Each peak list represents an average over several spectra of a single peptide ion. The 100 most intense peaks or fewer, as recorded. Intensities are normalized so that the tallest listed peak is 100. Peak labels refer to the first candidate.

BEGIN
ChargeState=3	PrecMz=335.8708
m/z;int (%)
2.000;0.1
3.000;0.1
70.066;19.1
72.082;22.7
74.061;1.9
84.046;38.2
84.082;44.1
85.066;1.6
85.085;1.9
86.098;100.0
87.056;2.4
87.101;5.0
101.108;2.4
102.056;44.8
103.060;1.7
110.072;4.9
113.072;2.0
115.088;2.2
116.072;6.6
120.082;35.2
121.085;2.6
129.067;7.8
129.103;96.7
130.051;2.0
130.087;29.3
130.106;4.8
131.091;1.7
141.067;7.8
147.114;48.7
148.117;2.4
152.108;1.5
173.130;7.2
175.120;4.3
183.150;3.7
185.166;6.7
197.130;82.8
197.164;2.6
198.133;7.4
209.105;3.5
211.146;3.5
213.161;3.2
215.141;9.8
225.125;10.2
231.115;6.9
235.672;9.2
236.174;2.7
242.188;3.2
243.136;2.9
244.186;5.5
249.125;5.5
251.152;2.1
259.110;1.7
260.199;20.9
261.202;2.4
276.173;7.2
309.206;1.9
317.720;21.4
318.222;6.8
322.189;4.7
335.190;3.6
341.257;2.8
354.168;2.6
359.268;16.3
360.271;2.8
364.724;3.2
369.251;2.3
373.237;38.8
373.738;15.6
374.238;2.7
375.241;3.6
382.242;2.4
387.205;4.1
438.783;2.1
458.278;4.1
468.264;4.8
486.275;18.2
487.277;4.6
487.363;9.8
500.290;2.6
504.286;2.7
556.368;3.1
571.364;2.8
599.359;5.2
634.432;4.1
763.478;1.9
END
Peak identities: y1 +K at 147.114, y1++ at 74.061, y2 +I at 260.199, y3 +V at 359.268, y4 +K at 487.363, y4++ at 244.186, y5 +F at 634.432, y5++ at 317.720, y6 +E at 763.478, y6++ at 382.242, y7++ +L at 438.783, b2 +EL at 243.136, y1-H2O at 129.103, y1-NH3 at 130.087, y2-H2O at 242.188, y3-H2O at 341.257, y4-NH3++ at 235.672, y5-NH3++ at 309.206, y6-H2O++ at 373.237, b2-H2O at 225.125, b3-H2O at 354.168, a1 at 102.056, a2 at 215.141, VI-CO internal at 185.166, VI internal at 213.161, FK internal at 276.173, FKV internal at 375.241, EFKV internal at 504.286, imm(V) at 72.082, imm(E-H2O) at 84.046, imm(K-NH3) at 84.082, imm(L/I) at 86.098, imm(K) at 101.108, imm(F) at 120.082, imm(K-NH3) isotope at 85.085, imm(L/I) isotope at 87.101, a1 isotope at 103.060, imm(F) isotope at 121.085, y1-H2O isotope at 130.106, y1-NH3 isotope at 131.091, y1 isotope at 148.117, y4-NH3++ isotope at 236.174, y2 isotope at 261.202, y5++ isotope at 318.222, y3 isotope at 360.271, y6-H2O++ isotope at 373.738, y6-H2O++ 2nd isotope at 374.238
Sequences that fit: {"ELEFKVIK": 0.99}
Modified residues: none; Formula: C48H80N10O13; Calculated mass: 1004.5906 Da; Backbone bonds with an ion: 7 of 7; Organism: Escherichia coli; Order not fixed by the main ion series: none

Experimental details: Material from Escherichia coli was analysed. Acquired with HCD fragmentation.